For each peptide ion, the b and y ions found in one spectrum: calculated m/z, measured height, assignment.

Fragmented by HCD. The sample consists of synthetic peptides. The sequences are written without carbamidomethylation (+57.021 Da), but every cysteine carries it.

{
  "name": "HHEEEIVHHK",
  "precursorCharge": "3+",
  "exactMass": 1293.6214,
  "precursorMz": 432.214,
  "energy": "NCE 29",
  "m_z": [147.1128, 275.1251, 284.1717, 331.6301, 404.1677, 421.2306, 520.2991, 579.2885, 662.2529],
  "relInt": [34, 100, 85, 28, 25, 35, 42, 38, 31],
  "annotation": ["y1", "b2", "y2", "b5++", "b3", "y3", "y4", "y9++", "b5"]
}

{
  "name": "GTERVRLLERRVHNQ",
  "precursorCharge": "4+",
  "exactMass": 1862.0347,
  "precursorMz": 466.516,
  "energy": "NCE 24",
  "m_z": [147.0764, 159.0764, 261.1194, 350.1985, 398.1783, 404.2387, 405.2281, 440.9251, 473.9479, 489.2952, 525.9816, 527.8038, 534.9815, 572.9958, 582.8334],
  "relInt": [61, 16, 25, 32, 14, 13, 100, 5, 19, 18, 18, 80, 53, 48, 25],
  "annotation": ["y1", "b2", "y2", "b6++", "y3", "b10+++", "y6++", "y10+++", "y11+++", "b12+++", "y12+++", "b9++", "b13+++", "b14+++", "y9++"]
}

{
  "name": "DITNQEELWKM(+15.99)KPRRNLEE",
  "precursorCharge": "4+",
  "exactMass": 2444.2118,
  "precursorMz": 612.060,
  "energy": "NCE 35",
  "m_z": [148.0604, 229.1183, 277.1030, 330.1660, 444.2089, 457.2462, 501.6014, 521.2936, 539.2961, 582.3103, 594.8113, 625.3245, 658.8588, 668.0107, 686.0179, 706.0250, 739.7075, 751.8984, 808.4405, 872.9618, 937.4831, 1001.5124, 1058.5338],
  "relInt": [68, 100, 2, 10, 2, 8, 5, 10, 9, 13, 28, 8, 33, 21, 3, 33, 80, 51, 33, 37, 46, 25, 7],
  "annotation": ["y1", "b2", "y2", "b3", "b4", "y7++", "y11+++", "y8++", "y12+++", "y13+++", "y9++", "y14+++", "y10++", "y15+++", "b16+++", "y16+++", "y17+++", "y11++", "y12++", "y13++", "y14++", "y15++", "y16++"]
}

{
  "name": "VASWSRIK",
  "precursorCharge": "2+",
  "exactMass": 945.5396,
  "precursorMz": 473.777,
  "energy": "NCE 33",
  "m_z": [147.1128, 171.1128, 258.1448, 260.1969, 345.2083, 388.7243, 416.2980, 424.2429, 503.3300, 689.4093, 776.4413, 847.4785],
  "relInt": [28, 32, 7, 7, 10, 24, 4, 19, 30, 30, 100, 42],
  "annotation": ["y1", "b2", "b3", "y2", "y5++", "y6++", "y3", "y7++", "y4", "y5", "y6", "y7"]
}